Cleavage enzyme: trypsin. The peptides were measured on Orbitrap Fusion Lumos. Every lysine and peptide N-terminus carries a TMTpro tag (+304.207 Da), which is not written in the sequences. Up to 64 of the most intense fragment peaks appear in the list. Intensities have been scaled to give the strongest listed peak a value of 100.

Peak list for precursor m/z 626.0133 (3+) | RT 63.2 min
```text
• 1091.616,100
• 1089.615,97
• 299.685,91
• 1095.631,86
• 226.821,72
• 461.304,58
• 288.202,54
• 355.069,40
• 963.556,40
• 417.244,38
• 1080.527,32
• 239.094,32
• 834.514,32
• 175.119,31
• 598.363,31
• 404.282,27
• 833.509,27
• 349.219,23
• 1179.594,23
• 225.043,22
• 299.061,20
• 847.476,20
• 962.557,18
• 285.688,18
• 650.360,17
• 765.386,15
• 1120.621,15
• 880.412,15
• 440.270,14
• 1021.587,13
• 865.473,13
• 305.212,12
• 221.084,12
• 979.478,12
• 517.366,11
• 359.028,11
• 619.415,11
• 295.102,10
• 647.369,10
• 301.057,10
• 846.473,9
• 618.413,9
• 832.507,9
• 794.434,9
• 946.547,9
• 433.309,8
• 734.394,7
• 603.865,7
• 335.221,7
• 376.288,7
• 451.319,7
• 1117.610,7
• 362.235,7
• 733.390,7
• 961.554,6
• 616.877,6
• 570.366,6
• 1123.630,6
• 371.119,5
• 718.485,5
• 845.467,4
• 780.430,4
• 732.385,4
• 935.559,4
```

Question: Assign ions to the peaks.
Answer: 175.119: y1 | 650.360: y5 | 765.386: y6 | 880.412: y7 | 979.478: y8 | 1080.527: y9 | 1179.594: y10 | 362.235: b1 | 461.304: b2 | 598.363: b3 | 299.685: b3²⁺ | 349.219: b4²⁺ | 440.270: b6-H2O²⁺ | 433.309: a2 | 570.366: a3 | 305.212: tag ion

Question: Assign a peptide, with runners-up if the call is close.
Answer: GVHVVTVN(deam)DYLAQR - 99%

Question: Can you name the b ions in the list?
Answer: b1, b2, b3 and b4.

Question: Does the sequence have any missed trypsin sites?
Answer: No, none.

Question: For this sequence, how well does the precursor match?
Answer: That is an error of +0.3 ppm, since the calculated m/z is 626.0131.

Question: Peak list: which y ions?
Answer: y1, y5, y6, y7, y8, y9 and y10.